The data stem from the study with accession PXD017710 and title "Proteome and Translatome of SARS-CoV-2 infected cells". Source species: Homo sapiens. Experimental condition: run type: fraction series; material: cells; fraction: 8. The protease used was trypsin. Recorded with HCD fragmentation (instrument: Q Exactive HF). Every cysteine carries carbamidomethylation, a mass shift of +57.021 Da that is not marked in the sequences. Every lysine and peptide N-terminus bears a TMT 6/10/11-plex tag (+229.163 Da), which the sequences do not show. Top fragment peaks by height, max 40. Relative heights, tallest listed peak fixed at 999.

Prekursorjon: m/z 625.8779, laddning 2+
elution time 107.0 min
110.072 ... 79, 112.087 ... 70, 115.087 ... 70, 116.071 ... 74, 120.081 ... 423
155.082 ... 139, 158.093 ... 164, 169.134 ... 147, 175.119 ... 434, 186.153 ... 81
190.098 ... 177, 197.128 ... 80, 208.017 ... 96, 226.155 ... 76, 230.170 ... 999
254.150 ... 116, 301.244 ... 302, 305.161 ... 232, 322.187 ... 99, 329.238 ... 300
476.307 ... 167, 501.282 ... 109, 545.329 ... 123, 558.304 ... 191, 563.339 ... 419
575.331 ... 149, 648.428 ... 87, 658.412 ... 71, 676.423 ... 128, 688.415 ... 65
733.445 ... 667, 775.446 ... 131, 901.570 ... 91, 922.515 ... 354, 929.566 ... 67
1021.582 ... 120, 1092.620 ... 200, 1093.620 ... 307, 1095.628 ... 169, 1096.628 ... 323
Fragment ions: y1 +R = 175.119, y2 +F = 322.187, y5 +GPV = 575.331, y6 +I = 688.415, y7 +S = 775.446, y8 +F = 922.515, b1 +V = 329.238, b2 +F = 476.307, b3 +S = 563.339, b4 +I = 676.423, b5 +G = 733.445, b7 +PV = 929.566, y1-NH3 = 158.093, y2-NH3 = 305.161, y4-NH3 = 501.282, y5-NH3 = 558.304, b3-H2O = 545.329, b4-H2O = 658.412, a1 = 301.244, a4 = 648.428, a7 = 901.570, int(GP) = 155.082, int(PV-CO) = 169.134, int(PV) = 197.128, int(GPV) = 254.150, Imm-R-NH3 = 112.087, Imm-F = 120.081, tag ion = 230.170
Plausible peptides:
  VFSIGPVFR (confidence 99%)
Modifications: only the fixed ones | Precursor mass error: +2.1 ppm | Explained intensity: 78% | Bond coverage: 7 of 8 | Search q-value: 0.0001 | From protein: Aspartate--tRNA ligase, cytoplasmic (DARS1, P14868) | Position in protein: 265-273 | Observed mass: 1249.741 Da | Residues the ladder does not order: P6-V7